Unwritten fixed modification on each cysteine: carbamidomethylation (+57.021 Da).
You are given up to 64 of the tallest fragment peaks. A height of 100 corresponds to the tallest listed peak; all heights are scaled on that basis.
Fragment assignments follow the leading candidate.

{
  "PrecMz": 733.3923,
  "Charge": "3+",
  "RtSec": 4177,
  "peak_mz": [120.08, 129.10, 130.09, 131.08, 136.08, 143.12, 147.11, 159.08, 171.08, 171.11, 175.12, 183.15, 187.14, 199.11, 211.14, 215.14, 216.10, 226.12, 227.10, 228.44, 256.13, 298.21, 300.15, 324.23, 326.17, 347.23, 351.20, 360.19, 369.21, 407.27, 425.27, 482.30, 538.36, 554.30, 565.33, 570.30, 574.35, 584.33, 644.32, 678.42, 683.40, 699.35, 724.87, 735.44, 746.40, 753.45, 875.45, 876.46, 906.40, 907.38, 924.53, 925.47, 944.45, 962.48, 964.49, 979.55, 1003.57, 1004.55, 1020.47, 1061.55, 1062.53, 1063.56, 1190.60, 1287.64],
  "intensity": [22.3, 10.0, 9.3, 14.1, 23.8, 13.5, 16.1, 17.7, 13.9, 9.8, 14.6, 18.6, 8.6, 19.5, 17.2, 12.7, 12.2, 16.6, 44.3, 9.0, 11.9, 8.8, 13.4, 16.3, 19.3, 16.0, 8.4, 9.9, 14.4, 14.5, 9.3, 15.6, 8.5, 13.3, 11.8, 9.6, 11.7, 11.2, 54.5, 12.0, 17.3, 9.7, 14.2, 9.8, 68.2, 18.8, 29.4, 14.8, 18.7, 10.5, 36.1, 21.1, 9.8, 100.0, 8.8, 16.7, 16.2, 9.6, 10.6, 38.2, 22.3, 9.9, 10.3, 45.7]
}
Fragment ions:
962.48: y(9)+
746.40: y(7)+
644.32: y(12)++
1287.64: y(12)+
227.10: int. PE
1061.55: y(10)+
875.45: y(8)+
199.11: int. PE-CO
326.17: int. PEV
183.15: int. PI-CO
159.08: b(2)+
211.14: int. PI
226.12: int. QP
324.23: int. PIL
147.11: y(1)+
347.23: y(3)+
482.30: b(5)+
369.21: b(4)+
131.08: a(2)+
215.14: y(4)-NH3++
216.10: int. SQ
678.42: b(7)-H2O+
256.13: b(3)+
565.33: b(6)-H2O+
574.35: y(5)+
1190.60: y(11)+
129.10: y(1)-H2O+
699.35: y(13)-H2O++
130.09: y(1)-NH3+
425.27: int. PILT
538.36: int. PILTL
351.20: b(4)-H2O+
Proposed sequence: SAPILTLSQPEVSEGDQVTVK
Probability: 99%
Chemical formula: C95H160N24O35
Theoretical neutral mass: 2197.1478 Da
Error: +3.3 ppm
Matched intensity: 61%
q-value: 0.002
Taxon: Rattus norvegicus
Peptide ends: one end was not made by the enzyme
Residues the ladder does not order: S1-A2, T6-Q9, G15-D16, Q17-V18, T19-V20

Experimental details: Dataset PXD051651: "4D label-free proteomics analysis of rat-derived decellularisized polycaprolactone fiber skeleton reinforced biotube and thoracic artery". organism=Rattus norvegicus. Decellularized scaffolds trypsin-digested; peptides separated on EASY-nLC 1000 nano-UHPLC, NSI ionization, analysed label-free (4D) on Orbitrap Exploris 480. Conditions of this sample: material: decellularized polycaprolactone fiber reinforced biotube. For digestion, trypsin was used. Fragmentation | HCD.